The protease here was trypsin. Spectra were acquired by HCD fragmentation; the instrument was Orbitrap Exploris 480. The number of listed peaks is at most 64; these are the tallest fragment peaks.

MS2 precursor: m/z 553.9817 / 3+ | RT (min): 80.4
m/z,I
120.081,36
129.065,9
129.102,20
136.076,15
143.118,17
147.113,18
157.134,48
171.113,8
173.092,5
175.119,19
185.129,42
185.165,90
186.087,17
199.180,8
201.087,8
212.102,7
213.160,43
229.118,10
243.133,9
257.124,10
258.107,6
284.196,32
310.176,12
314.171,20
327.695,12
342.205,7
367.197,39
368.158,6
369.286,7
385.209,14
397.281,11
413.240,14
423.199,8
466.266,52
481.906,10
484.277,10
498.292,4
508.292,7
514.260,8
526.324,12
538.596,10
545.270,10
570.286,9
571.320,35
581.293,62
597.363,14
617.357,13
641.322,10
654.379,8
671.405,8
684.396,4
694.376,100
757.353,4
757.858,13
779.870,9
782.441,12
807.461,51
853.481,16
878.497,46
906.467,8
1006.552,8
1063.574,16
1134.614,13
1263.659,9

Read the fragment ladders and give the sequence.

The precursor m/z of 553.9817 at charge 3+ translates to a neutral mass of 1658.923 Da.

Beginning at water plus a proton (19.018), read the y ions from the C-terminus:
y1 147.113: +128.095 = K
y2 310.176: +163.063 = Y
y3 367.197: +57.021 = G
y4 466.266: +99.069 = V
y5 581.293: +115.027 = D
y6 694.376: +113.083 = L/I
y7 807.461: +113.085 = L/I
y8 878.497: +71.036 = A
y9 1006.552: +128.055 = Q
y10 1063.574: +57.022 = G
y11 1134.614: +71.040 = A
y12 1263.659: +129.045 = E
Subtracting the last y ion from MH+: 396.27 = an open gap

In the b series, reading runs from the N-terminus and begins at a proton (1.007):
b2 213.160: +212.153 = a gap that fits L/I + V (order open)
b3 284.196: +71.036 = A
b4 397.281: +113.085 = L/I
b5 526.324: +129.043 = E
b6 597.363: +71.039 = A
b7 654.379: +57.016 = G
b8 782.441: +128.062 = Q
b9 853.481: +71.040 = A

So far the sequence reads <gap 212.153>ALEAGQALLDVGYK, with masses in place of the unread parts. Mass does not tell L from I, so L stands for either.

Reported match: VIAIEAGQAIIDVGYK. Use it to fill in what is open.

Gap 212.153 -> VI (212.152)
Peptide mass: 1658.924 Da (calculated).

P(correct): 99%
Fragment assignments: 129.065 is internal AG, 129.102 is y1-H2O, 136.076 is imm Y, 147.113 is y1, 157.134 is internal IA-CO, 173.092 is internal EA-CO, 185.129 is internal IA, 185.165 is a2, 186.087 is internal GQ, 201.087 is internal EA, 213.160 is b2, 229.118 is internal ID, 243.133 is internal IE, 257.124 is internal AGQ, 258.107 is internal EAG, 284.196 is b3, 310.176 is y2, 314.171 is internal AIE, 342.205 is internal IID, 367.197 is y3, 369.286 is a4, 385.209 is internal AIEA, 397.281 is b4, 413.240 is internal AIID, 466.266 is y4, 526.324 is b5, 581.293 is y5, 597.363 is b6, 654.379 is b7, 694.376 is y6, 782.441 is b8, 807.461 is y7, 853.481 is b9, 878.497 is y8, 1006.552 is y9, 1063.574 is y10, 1134.614 is y11, 1263.659 is y12